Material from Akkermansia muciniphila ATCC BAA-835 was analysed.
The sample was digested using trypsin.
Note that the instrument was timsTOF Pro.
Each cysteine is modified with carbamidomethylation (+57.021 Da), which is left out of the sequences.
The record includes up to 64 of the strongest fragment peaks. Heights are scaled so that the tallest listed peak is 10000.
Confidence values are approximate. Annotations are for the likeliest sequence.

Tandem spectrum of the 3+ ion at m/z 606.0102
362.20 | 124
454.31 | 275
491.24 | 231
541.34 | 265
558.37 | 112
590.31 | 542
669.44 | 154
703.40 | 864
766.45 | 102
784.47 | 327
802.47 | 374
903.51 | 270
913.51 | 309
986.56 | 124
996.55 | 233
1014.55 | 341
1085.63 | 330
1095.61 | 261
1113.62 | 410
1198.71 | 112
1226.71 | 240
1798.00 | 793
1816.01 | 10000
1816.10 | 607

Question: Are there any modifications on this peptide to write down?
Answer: No.

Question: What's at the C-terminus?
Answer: Lysine (K).

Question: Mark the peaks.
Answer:
| m/z | ion |
|---|---|
| 362.20 | y4 |
| 491.24 | y5 |
| 590.31 | y6 |
| 703.40 | y7 |
| 802.47 | y8 |
| 903.51 | y9 |
| 454.31 | b4 |
| 541.34 | b5 |
| 669.44 | b6 |
| 784.47 | b7 |
| 913.51 | b8 |
| 1014.55 | b9 |
| 1113.62 | b10 |
| 1226.71 | b11 |
| 766.45 | b7-18 |
| 996.55 | b9-18 |
| 1095.61 | b10-18 |
| 986.56 | a9 |
| 1085.63 | a10 |
| 1198.71 | a11 |
| 1816.01 | parent |

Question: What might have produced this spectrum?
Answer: RVVVSKDETVIVEGSAK
How sure: 0.99

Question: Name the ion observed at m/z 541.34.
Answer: m/z 541.34: b5, the first 5 residues (RVVVS), charge 1+.

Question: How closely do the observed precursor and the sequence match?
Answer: Calculated m/z 606.0107 implies an error of -0.8 ppm.